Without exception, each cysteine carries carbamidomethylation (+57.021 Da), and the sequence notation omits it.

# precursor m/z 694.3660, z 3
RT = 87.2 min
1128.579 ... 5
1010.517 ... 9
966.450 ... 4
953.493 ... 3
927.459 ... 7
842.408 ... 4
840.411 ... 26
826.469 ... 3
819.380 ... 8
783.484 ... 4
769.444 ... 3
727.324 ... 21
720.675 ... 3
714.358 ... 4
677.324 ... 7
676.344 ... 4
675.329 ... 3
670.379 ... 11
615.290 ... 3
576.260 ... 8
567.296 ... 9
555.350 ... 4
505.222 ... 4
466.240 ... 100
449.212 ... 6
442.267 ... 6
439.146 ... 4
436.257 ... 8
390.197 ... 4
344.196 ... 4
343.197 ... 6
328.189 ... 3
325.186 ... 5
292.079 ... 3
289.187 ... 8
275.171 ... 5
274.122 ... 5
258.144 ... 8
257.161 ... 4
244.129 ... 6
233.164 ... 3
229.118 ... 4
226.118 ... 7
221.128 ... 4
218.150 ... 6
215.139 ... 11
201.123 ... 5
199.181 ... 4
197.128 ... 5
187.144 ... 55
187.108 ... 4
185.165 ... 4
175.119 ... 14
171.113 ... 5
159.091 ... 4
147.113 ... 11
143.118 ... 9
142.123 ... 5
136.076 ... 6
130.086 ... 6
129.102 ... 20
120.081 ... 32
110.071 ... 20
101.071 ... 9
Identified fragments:
F immonium 120.081
y1-18 129.102
y1-17 130.086
y1 147.113
y2-17 201.123
y2 218.150
b2-18 226.118
b2 244.129
y3 289.187
b3-18 325.186
int(VLD) 328.189
b3 343.197
y4 436.257
int(CMF) 439.146
b4 442.267
b5 555.350
y5 567.296
b6 670.379
y6 727.324
b7 769.444
b8 826.469
y7 840.411
y8 953.493
y9 1010.517
b12 1128.579
Interpretation: DKVVLDVGSGTGILCMFAAK
Confidence in the match: high, 99%
Elemental formula: C91H153N23O28S2 | Calculated mass: 2080.0697 Da | Precursor mass error: +3.1 ppm | Backbone bonds with an ion: 16 of 19 | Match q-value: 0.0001 | Protein: Protein arginine N-methyltransferase 1 (PRMT1, Q99873) | Protein positions: 89-108 | Observed mass: 2080.076 Da | Order taken from the database: D1-K2, S9-T11

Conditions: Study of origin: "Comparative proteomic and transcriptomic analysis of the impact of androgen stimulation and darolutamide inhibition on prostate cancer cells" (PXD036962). This sample is of Homo sapiens origin. Sample conditions: strain: VCaP; material: prostate cancer cell line. Protein digestion was performed with trypsin. Spectra were acquired by HCD fragmentation; the instrument was Q Exactive Plus.